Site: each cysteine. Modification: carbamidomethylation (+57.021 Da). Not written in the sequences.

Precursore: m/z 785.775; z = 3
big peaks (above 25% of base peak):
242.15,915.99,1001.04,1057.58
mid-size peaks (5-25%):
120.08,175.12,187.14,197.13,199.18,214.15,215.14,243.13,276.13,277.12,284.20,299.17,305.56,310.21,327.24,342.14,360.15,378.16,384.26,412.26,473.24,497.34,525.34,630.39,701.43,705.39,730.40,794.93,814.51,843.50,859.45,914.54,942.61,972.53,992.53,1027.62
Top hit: AGLLGLLEEMRDDKLAQLITR
Match confidence: high, 99%
Modifications: none
Elemental formula: C102H179N29O32S
Matched intensity: 74%
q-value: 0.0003
Neutral mass: 2354.303 Da
Order not shown by the fragments: A1-L3, M10-D13, Q17-T20
What each peak is:
* 175.12 = y1
* 187.14 = int IT-CO
* 197.13 = int IT-H2O
* 214.15 = a3
* 215.14 = int IT
* 242.15 = b3
* 243.13 = int LE
* 284.20 = int GLL
* 384.26 = a5
* 412.26 = b5
* 497.34 = a6
* 525.34 = b6
* 630.39 = y5
* 701.43 = y6
* 705.39 = y18+++
* 730.40 = y12++
* 794.93 = y13++
* 814.51 = y7
* 859.45 = y14++
* 915.99 = y15++
* 942.61 = y8
* 972.53 = y16++
* 992.53 = y17-NH3++
* 1001.04 = y17++
* 1057.58 = y18++

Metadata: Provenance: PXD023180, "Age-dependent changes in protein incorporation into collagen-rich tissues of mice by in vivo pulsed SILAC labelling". This sample is of Mus musculus origin. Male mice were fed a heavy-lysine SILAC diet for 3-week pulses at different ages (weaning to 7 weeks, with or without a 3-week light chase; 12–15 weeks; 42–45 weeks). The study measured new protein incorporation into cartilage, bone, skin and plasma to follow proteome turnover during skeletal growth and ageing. Recorded for this sample: treatment: pulsed SILAC heavy lysine diet. The peptides come from proteins digested with trypsin. The peptide ions were fragmented by HCD.